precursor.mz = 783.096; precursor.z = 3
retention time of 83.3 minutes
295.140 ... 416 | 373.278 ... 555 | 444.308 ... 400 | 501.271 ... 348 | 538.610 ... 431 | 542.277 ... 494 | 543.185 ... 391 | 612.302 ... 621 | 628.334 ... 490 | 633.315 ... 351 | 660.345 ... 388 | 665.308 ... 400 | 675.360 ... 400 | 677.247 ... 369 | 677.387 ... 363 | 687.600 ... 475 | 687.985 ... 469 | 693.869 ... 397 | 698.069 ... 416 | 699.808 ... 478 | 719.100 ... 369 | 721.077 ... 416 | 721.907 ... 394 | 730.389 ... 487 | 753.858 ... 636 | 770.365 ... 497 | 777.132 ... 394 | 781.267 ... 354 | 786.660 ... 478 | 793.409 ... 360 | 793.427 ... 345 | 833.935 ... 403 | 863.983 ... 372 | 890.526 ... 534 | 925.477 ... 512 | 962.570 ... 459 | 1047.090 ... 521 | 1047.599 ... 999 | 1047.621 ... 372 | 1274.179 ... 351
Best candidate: PSAPQAQLIHETLATTMIAILK 0.35 or something else 0.65
Matched peaks: 373.28 (y3); 628.33 (b12-H2O²⁺); 693.87 (b13²⁺); 698.07 (y19³⁺); 793.43 (b8); 890.53 (y8)

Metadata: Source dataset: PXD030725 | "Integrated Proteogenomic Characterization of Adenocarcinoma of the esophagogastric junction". The analysed material came from Homo sapiens. Proteomic and phosphoproteomic profiling of esophagogastric junction adenocarcinoma tumors and paired normal adjacent tissues from patients. The design supports tumor versus normal adjacent tissue comparisons and comparison of proteomic subtypes among tumors. Sample details: material: esophagogastric junction tissue. The proteins had been digested by trypsin. These spectra were measured on autoflex.